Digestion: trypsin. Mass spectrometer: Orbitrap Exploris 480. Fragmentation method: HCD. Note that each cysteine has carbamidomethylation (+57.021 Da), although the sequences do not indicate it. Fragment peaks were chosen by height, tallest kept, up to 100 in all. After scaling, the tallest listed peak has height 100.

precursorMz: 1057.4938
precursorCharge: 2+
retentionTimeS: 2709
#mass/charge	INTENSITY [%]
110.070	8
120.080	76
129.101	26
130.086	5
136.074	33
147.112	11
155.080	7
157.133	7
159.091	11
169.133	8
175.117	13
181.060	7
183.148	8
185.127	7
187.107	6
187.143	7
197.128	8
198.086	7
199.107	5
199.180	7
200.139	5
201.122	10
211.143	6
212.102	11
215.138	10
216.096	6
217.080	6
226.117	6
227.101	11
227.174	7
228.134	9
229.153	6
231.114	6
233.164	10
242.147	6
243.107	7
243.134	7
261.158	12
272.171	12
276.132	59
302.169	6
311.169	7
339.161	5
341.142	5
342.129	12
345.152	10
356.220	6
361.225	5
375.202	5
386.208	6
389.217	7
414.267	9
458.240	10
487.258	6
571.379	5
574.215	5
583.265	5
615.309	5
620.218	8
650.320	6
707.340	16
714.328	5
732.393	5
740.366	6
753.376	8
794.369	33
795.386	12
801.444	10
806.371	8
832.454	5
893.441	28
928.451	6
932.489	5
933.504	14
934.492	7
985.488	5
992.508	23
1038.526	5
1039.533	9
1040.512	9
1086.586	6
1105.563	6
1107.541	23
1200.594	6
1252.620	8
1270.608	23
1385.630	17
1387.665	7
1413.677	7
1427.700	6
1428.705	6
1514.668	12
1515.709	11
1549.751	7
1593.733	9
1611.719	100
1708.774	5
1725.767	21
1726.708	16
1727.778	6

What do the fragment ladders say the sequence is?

Neutral precursor mass: 2112.973 Da, from m/z 1057.4938 at charge 2+.

The y-ion series, read from the C-terminus, with a start of 19.018 (water plus a proton):
y1 175.117: +156.099 = R
y2 272.171: +97.054 = P
y3 386.208: +114.037 = N
y4 487.258: +101.050 = T
y5 650.320: +163.062 = Y
y6 707.340: +57.020 = G
y7 794.369: +87.029 = S
y8 893.441: +99.072 = V
y9 992.508: +99.067 = V
y10 1107.541: +115.033 = D
y11 1270.608: +163.067 = Y
y12 1385.630: +115.022 = D
y13 1514.668: +129.038 = E
y14 1611.719: +97.051 = P
y15 1725.767: +114.048 = N
Last y ion to whole peptide (MH+): 388.21 = a gap of unknown composition

b ions read from the N-terminal end; the starting point is a proton (1.007):
b ion 276.132: +275.125 = a gap (could be F + Q, or K + M(+15.99), in either order)
b ion 389.217: +113.085 = L/I

These singly charged ions give only part of the sequence: (275.125 Da)LNPEDYDVVSGYTNPR. L is written for L/I.

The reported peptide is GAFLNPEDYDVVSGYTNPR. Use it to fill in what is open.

- GAF: calculated 275.127, observed 275.125
The peptide's calculated mass is 2112.975 Da.

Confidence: almost certain, 99%
Fragment ions:
  1611.72 y14
  120.08 Imm-F
  276.13 b3
  794.37 y7
  136.07 Imm-Y
  893.44 y8
  1270.61 y11
  1107.54 y10
  992.51 y9
  1725.77 y15
  1385.63 y12
  707.34 y6
  175.12 y1
  1514.67 y13
  272.17 y2
  261.16 int(FL)
  342.13 int(PED)
  227.10 int(PE)
  212.10 int(NP)
  233.16 int(FL-CO)
  228.13 int(LN)
  1593.73 y14-H2O
  620.22 int(PEDYD)
  806.37 y14^2
  389.22 b4
  198.09 int(TN-H2O)
  487.26 y4
  650.32 y5
  216.10 int(TN)
  187.11 int(VS)
  386.21 y3
  375.20 int(FLN)
  341.14 int(NPE)
  199.11 int(PE-CO)
  200.14 int(LN-CO)